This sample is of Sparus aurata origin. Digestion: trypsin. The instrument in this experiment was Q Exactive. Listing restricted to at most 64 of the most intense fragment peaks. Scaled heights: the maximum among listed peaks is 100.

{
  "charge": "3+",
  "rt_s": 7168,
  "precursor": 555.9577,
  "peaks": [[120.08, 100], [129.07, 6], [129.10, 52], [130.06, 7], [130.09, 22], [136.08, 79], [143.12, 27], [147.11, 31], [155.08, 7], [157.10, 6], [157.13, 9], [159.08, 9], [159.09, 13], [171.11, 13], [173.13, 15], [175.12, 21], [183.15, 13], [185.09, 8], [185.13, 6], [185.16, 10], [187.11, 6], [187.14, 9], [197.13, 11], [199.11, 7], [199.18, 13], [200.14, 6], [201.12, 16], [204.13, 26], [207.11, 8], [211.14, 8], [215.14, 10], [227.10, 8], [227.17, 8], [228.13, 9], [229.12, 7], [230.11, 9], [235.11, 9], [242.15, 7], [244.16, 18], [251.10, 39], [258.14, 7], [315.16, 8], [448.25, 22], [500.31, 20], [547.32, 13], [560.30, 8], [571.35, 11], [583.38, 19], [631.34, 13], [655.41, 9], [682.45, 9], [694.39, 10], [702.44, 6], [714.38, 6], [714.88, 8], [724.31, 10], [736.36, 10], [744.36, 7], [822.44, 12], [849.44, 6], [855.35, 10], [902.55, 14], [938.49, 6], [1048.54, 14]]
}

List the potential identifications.
GLASAAFPEGAFVSVSR
Confidence: almost certain, 99%

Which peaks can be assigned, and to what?
120.08 → imm. F
143.12 → a2+
171.11 → b2+
175.12 → y1+
230.11 → int(ASA)
242.15 → b3+
448.25 → y4+
547.32 → y5+
694.39 → y6+
822.44 → y8+
1048.54 → y10+

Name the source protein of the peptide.
Phospholipase A2-activating protein (PLAA, A0A671YXC1), residues 22 to 38.

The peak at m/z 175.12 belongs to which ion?
m/z 175.12 is due to y1+, that is, the last residue (R), charge 1+.

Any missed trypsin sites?
Missed sites: 0.

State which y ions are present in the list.
y1, y4, y5, y6, y8 and y10.